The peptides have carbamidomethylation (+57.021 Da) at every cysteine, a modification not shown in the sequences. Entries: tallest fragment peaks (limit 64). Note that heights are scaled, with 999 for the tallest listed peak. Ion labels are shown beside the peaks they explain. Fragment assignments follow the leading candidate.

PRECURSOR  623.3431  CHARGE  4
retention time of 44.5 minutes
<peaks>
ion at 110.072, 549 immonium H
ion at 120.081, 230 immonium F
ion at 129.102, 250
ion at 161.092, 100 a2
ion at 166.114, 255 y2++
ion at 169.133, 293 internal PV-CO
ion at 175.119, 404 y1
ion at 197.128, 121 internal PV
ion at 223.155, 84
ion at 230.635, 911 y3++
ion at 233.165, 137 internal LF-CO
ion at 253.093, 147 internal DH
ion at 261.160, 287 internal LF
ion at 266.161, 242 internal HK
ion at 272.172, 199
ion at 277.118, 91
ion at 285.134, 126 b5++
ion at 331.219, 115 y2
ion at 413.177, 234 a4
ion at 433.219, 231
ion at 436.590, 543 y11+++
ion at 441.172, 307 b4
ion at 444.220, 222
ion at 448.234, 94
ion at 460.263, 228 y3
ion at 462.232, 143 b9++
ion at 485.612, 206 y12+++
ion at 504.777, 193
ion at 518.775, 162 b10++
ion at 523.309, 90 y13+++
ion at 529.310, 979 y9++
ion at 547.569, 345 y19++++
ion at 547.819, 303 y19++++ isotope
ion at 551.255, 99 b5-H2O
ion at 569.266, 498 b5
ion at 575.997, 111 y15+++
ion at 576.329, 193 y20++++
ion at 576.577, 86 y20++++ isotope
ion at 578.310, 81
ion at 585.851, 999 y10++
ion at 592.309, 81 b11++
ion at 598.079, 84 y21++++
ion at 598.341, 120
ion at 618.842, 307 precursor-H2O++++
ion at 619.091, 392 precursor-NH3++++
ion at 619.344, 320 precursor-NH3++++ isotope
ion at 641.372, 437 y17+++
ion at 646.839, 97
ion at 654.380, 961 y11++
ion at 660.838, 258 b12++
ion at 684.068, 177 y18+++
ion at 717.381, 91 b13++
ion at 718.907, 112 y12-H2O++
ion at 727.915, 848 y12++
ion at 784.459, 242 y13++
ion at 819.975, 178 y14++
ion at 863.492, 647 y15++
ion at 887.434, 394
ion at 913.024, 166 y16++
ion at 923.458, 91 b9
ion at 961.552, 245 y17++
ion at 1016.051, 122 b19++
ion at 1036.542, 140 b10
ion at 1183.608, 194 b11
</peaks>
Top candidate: TSDHKPVSALFHIGVKVVDERR
Conf.: 99%
Elemental formula: C110H180N34O32
Theoretical neutral mass: 2489.3503 Da
Mass error: -2.8 ppm
Explained intensity: 88%
Protein: Inositol polyphosphate 5-phosphatase OCRL (OCRL, Q01968)
Protein positions: 521-542
Protein's organism: Homo sapiens
Measured neutral mass: 2489.343 Da

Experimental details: The biological source of the sample is Homo sapiens. Peptides were produced with trypsin as the protease. The peptide ions were fragmented by HCD.